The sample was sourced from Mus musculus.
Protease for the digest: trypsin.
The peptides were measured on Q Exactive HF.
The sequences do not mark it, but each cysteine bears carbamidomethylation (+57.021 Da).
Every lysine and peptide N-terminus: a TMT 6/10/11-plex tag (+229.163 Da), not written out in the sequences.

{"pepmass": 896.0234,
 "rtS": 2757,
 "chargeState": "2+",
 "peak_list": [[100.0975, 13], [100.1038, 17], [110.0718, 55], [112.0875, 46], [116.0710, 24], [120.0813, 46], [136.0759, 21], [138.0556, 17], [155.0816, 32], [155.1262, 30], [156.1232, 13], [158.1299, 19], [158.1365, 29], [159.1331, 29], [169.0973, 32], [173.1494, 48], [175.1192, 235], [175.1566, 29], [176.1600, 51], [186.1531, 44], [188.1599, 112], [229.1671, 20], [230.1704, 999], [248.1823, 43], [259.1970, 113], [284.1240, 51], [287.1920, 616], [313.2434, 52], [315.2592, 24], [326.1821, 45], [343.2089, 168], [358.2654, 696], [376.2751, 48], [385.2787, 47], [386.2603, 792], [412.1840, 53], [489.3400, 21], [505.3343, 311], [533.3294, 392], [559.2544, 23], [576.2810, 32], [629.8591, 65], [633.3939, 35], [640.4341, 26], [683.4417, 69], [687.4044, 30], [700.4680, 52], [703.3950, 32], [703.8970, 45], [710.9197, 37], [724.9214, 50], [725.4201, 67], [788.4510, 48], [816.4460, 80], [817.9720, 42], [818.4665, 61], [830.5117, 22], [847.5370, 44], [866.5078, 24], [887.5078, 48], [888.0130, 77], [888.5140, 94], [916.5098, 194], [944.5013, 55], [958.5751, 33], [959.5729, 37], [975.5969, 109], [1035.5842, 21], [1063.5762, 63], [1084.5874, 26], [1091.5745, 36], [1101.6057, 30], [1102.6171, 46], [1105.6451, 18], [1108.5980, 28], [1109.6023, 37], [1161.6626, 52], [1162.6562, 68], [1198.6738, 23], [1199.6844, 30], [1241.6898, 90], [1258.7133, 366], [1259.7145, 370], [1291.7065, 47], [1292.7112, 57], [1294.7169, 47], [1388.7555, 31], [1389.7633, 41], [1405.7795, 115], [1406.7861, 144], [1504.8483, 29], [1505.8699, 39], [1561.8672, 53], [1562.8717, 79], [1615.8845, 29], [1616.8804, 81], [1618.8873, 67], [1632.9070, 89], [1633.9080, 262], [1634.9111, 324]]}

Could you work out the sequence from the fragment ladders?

Neutral precursor mass: 1790.032 Da, from m/z 896.0234 at charge 2+.

y series read C-terminus first; origin at water plus a proton (19.018):
y1 175.1192: +156.1014 = R
y3 343.2089: +168.0897 = a mass that would fit A + P
y4 700.4680: +357.2591 = K(+229.16)
y5 847.5370: +147.0690 = F
y6 975.5969: +128.0599 = Q
y ion 1161.6626: +186.0657 = a mass that would fit W, or A + D, or E + G
y ion 1258.7133: +97.0507 = P
y ion 1405.7795: +147.0662 = F
y ion 1504.8483: +99.0688 = V
Last y ion to whole peptide (MH+): 286.19 = G with the terminal +229.16

b ladder from the N-terminus, baseline proton = 1.007:
b1 287.1920: +286.1847 = G with the terminal +229.16
b2 386.2603: +99.0683 = V
b3 533.3294: +147.0691 = F
b5 687.4044: +154.0750 = a mass that would fit G + P
b6 816.4460: +129.0416 = E
b7 944.5013: +128.0553 = Q
b8 1091.5745: +147.0732 = F

Joining the ladders at b 687.4044 and y 1161.6626: 57.02 = G

So far the sequence reads GVFPGEQFK[168.0897]R, with masses in place of the unread parts.

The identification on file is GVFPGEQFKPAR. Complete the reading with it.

168.0897: PA, 168.090 by calculation
Total: 1790.024 Da calculated, 1790.032 Da from the precursor.

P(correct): 0.99
Ions assigned: immonium R-NH3 (112.0875), immonium F (120.0813), internal PG (155.0816), internal PA (169.0973), y1 (175.1192), tag ion (230.1704), a1 (259.1970), internal PGE (284.1240), b1 (287.1920), y3-NH3 (326.1821), y3 (343.2089), a2 (358.2654), b2 (386.2603), internal PGEQ (412.1840), a3 (505.3343), b3 (533.3294), internal PGEQF (559.2544), y9++ (629.8591), internal QFK (633.3939), y4-NH3 (683.4417), b5 (687.4044), y4 (700.4680), y10++ (703.3950), y10++ M+1 (703.8970), b9++ (724.9214), b9++ M+1 (725.4201), a6 (788.4510), b6 (816.4460), y5-NH3 (830.5117), y5 (847.5370), precursor-NH3++ (887.5078), precursor-NH3++ M+1 (888.0130), precursor-NH3++ M+2 (888.5140), a7 (916.5098), b7 (944.5013), y6-NH3 (958.5751), y6-NH3 M+1 (959.5729), y6 (975.5969), a8 (1063.5762), b8 (1091.5745), y8 (1161.6626), y8 M+1 (1162.6562), y9-NH3 (1241.6898), y9 (1258.7133), y9 M+1 (1259.7145), y10-NH3 (1388.7555), y10-NH3 M+1 (1389.7633), y10 (1405.7795), y10 M+1 (1406.7861), y11 (1504.8483)